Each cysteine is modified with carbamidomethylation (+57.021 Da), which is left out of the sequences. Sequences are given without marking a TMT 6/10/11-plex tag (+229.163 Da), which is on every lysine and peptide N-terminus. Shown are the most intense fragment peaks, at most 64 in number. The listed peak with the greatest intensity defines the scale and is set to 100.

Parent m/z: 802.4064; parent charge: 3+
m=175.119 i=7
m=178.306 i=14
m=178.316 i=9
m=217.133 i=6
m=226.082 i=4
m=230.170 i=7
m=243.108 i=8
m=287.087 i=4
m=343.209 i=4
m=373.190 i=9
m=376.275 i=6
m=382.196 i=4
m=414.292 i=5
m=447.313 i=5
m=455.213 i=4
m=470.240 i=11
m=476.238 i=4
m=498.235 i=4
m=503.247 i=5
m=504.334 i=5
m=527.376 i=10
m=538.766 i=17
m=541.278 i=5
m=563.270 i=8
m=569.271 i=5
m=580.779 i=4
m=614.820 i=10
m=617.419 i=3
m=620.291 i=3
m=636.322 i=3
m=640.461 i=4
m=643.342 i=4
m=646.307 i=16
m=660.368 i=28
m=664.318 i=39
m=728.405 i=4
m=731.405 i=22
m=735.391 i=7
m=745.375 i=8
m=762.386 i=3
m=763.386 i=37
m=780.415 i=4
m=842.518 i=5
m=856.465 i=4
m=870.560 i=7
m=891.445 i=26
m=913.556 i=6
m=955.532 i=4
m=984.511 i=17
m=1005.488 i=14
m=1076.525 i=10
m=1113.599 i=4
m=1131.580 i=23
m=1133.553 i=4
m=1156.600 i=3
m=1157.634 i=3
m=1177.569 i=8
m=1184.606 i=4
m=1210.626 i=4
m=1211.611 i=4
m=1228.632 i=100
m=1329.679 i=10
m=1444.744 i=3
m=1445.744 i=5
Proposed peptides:
* DMSTVQNATPFN[Ammonia-loss]GVAPSTTVR 0.70
* none of these 0.30
Peak identities: 1228.632 (y12) | 664.318 (b4) | 763.386 (b5) | 660.368 (y6) | 891.445 (b6) | 1131.580 (y11) | 731.405 (y7) | 984.511 (y10) | 646.307 (b4-H2O) | 1005.488 (b7) | 1076.525 (b8) | 614.820 (y12++) | 1329.679 (y13) | 563.270 (b3) | 745.375 (b5-H2O) | 1177.569 (b9) | 243.108 (internal QN) | 230.170 (intact tag) | 735.391 (a5) | 175.119 (y1) | 569.271 (internal PFN[Ammonia-loss]GVA) | 643.342 (y6-NH3) | 1210.626 (y12-H2O) | 476.238 (b2) | 498.235 (internal PFN[Ammonia-loss]GV) | 1211.611 (y12-NH3) | 636.322 (a4)

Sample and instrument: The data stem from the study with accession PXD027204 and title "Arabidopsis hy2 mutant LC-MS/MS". The sample was sourced from Arabidopsis thaliana. The sample: strain: Col-4; material: seedlings; genotype: wild type; medium: half-strength Murashige and Skoog, 1% sucrose, agar; fraction: 5. Enzymatic digestion was performed using trypsin. Spectra were recorded on Orbitrap Fusion Lumos using HCD fragmentation.